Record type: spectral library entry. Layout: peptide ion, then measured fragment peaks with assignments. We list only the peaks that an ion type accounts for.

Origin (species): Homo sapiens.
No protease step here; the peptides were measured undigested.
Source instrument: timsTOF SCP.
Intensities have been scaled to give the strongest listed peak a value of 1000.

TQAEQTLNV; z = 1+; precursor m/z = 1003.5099
301.154 <169> b3+
329.151 <167> internal QAE
343.199 <107> internal QTL
412.185 <179> b4-H2O+
430.193 <248> b4+
457.208 <155> internal QAEQ
540.248 <172> b5-H2O+
557.303 <80> y5-NH3+
558.257 <555> b5+
574.327 <234> y5+
641.291 <447> b6-H2O+
659.301 <569> b6+
685.355 <97> y6-H2O+
744.381 <122> a7+
754.380 <1000> b7-H2O+
755.373 <124> b7-NH3+
757.376 <190> y7-NH3+
772.385 <398> b7+
774.396 <104> y7+
858.438 <96> a8+
868.433 <174> b8-H2O+
869.416 <525> b8-NH3+
886.431 <108> b8+
985.485 <749> parent-H2O+
Assignment confidence: 0.99

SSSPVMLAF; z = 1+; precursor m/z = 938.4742
328.171 <104> internal PVM
415.204 <196> internal SPVM
430.236 <109> a5+
440.223 <129> b5-H2O+
441.252 <287> internal PVML
458.228 <413> b5+
481.257 <205> y4+
512.290 <109> internal PVMLA
561.270 <182> a6+
571.254 <466> b6-H2O+
589.267 <820> b6+
674.361 <172> a7+
677.372 <859> y6+
684.339 <925> b7-H2O+
702.351 <1000> b7+
745.388 <104> a8+
755.379 <942> b8-H2O+
764.409 <128> y7+
773.385 <780> b8+
Assignment confidence: 0.99

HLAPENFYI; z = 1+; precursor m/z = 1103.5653
251.150 <133> b2+
294.196 <60> a3+
311.141 <65> internal FY
322.189 <174> b3+
341.154 <282> internal PEN
412.190 <108> internal APEN
425.180 <69> internal NFY
488.218 <301> internal PENF
548.285 <193> b5+
645.299 <93> b6-NH3+
651.280 <354> internal PENFY
662.323 <218> b6+
764.369 <78> y6-H2O+
782.382 <680> y6+
792.367 <164> b7-NH3+
809.403 <553> b7+
836.382 <77> y7-NH3+
853.419 <1000> y7+
944.466 <83> a8+
955.450 <111> b8-NH3+
972.478 <133> b8+
1085.565 <102> parent-H2O+
Assignment confidence: 0.98